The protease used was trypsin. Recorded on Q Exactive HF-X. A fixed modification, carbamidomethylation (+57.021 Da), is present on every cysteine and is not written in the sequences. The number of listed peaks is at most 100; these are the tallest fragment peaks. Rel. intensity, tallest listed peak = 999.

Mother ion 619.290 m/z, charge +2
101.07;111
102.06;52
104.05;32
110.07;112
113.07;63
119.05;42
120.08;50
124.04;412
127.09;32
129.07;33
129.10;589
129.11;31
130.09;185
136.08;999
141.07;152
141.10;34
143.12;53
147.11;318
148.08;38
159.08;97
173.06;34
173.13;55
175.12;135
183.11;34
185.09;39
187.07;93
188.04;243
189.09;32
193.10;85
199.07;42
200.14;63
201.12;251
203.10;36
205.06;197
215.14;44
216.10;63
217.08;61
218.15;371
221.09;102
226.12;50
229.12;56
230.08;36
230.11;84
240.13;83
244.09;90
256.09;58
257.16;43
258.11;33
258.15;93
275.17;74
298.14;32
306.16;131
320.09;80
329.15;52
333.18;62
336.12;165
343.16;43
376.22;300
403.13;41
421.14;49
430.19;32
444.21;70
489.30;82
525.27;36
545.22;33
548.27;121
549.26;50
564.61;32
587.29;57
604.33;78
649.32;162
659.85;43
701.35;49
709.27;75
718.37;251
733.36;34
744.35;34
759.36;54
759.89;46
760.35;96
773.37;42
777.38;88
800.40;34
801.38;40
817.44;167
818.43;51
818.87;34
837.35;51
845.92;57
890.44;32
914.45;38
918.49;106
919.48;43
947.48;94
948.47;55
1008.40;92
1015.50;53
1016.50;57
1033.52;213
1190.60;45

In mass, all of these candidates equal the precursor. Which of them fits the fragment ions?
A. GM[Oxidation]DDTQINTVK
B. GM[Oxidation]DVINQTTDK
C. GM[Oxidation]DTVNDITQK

The answer is GM[Oxidation]DTVNDITQK, option C. Matched b and y ions per candidate: 5 for A, 5 for B and 12 for C.

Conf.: 0.99
Interpreted peaks: 129.10 -> y1-H2O; 147.11 -> y1; 376.22 -> y3; 718.37 -> y6; 1033.52 -> y9; 205.06 -> b2; 130.09 -> y1-NH3; 817.44 -> y7; 141.07 -> b2-CH4SO; 101.07 -> immonium Q; 918.49 -> y8; 258.15 -> y2-NH3; 489.30 -> y4; 320.09 -> b3; 604.33 -> y5; 275.17 -> y2; 444.21 -> NDIT internal; 256.09 -> b3-CH4SO; 587.29 -> p-CH4SO(2+); 1016.50 -> y9-H2O isotope; 1015.50 -> y9-H2O; 329.15 -> VND internal; 421.14 -> b4; 701.35 -> y6-NH3; 343.16 -> NDI internal; 257.16 -> y2-H2O; 403.13 -> b4-H2O; 430.19 -> DTVN internal; 104.05 -> immonium M